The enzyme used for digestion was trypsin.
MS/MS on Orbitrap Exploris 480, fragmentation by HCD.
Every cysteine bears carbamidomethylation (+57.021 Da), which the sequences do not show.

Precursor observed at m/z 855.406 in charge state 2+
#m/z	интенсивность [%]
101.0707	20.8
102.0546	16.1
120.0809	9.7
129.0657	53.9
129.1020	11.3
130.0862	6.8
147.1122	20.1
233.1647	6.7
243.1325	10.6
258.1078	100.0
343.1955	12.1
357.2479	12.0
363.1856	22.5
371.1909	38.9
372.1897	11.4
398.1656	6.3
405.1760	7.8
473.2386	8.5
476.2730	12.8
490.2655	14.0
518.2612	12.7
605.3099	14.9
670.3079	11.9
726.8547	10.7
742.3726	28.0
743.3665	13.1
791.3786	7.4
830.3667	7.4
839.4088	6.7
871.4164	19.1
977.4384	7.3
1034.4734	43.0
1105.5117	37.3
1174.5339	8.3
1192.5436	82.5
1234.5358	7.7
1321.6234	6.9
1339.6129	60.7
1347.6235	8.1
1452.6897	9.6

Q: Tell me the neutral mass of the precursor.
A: 1708.797 Da, obtained as 2 × (m/z − 1.00728).

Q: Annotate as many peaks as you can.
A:
y1: 147.1122
y3: 363.1856
y4: 476.2730
y5: 605.3099
y6: 742.3726
y7: 871.4164
y8: 1034.4734
y10: 1192.5436
y11: 1339.6129
y11^2: 670.3079
y12: 1452.6897
y12^2: 726.8547
y13^2: 791.3786
b2: 129.0657
b3: 258.1078
b4: 371.1909
b5: 518.2612
b10: 1105.5117
b11: 1234.5358
b12: 1347.6235
y1-18: 129.1020
y1-17: 130.0862
y10-18: 1174.5339
y11-18: 1321.6234
a2: 101.0707
a4: 343.1955
a5: 490.2655
internal EL: 243.1325
Imm-E: 102.0546
Imm-F: 120.0809

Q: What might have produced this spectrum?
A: GAELFSAYEHELSEK
Conf.: high, 99%

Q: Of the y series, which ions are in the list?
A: y1, y3, y4, y5, y6, y7, y8, y10, y11, y12 and y13.

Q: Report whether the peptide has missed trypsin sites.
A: Zero.

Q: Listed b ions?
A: b2, b3, b4, b5, b10, b11 and b12.